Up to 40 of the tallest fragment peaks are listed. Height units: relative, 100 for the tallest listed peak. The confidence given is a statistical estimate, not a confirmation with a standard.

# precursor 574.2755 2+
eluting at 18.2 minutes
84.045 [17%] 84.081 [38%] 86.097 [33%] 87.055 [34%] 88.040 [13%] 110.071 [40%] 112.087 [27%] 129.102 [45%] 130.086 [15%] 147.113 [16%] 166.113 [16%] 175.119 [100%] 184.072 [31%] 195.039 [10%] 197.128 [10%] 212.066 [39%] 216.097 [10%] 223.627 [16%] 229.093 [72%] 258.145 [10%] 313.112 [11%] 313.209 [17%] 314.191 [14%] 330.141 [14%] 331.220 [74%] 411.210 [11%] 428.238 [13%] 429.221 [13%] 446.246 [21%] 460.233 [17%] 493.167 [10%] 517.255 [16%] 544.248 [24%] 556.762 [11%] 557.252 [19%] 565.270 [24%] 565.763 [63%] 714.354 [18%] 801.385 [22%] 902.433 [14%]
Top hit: NNTSGIDDRR
Confidence: high
Modifications: none
Formula: C43H74N18O19
Precursor mass error: -1.1 ppm
Intensity explained: 70%
Protein's organism: Saccharomyces cerevisiae
Precursor neutral mass: 1146.536 Da
Assignments:
84.045 [17%](none) 84.081 [38%](none) 86.097 [33%](imm L/I) 87.055 [34%](a1) 88.040 [13%](imm D) 110.071 [40%](none) 112.087 [27%](imm R-NH3) 129.102 [45%](none) 130.086 [15%](none) 147.113 [16%](none) 166.113 [16%](none) 175.119 [100%](y1) 184.072 [31%](none) 195.039 [10%](none) 197.128 [10%](none) 212.066 [39%](b2-NH3) 216.097 [10%](int(NT)) 223.627 [16%](none) 229.093 [72%](b2) 258.145 [10%](int(SGI)) 313.112 [11%](b3-NH3) 313.209 [17%](y2-H2O) 314.191 [14%](y2-NH3) 330.141 [14%](b3) 331.220 [74%](y2) 411.210 [11%](none) 428.238 [13%](y3-H2O) 429.221 [13%](y3-NH3) 446.246 [21%](y3) 460.233 [17%](y8^2+) 493.167 [10%](none) 517.255 [16%](y9^2+) 544.248 [24%](y4-NH3) 556.762 [11%](none) 557.252 [19%](none) 565.270 [24%](precursor-H2O^2+) 565.763 [63%](precursor-NH3^2+) 714.354 [18%](y6-NH3) 801.385 [22%](y7-NH3) 902.433 [14%](y8-NH3)

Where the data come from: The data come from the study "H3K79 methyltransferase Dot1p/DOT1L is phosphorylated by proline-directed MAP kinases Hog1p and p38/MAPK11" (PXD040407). Sampled organism(s): Saccharomyces cerevisiae. Recorded for this sample: material: purified Dot1p protein (gel band). The protein sample was treated with trypsin for digestion. Instrument = Q Exactive HF.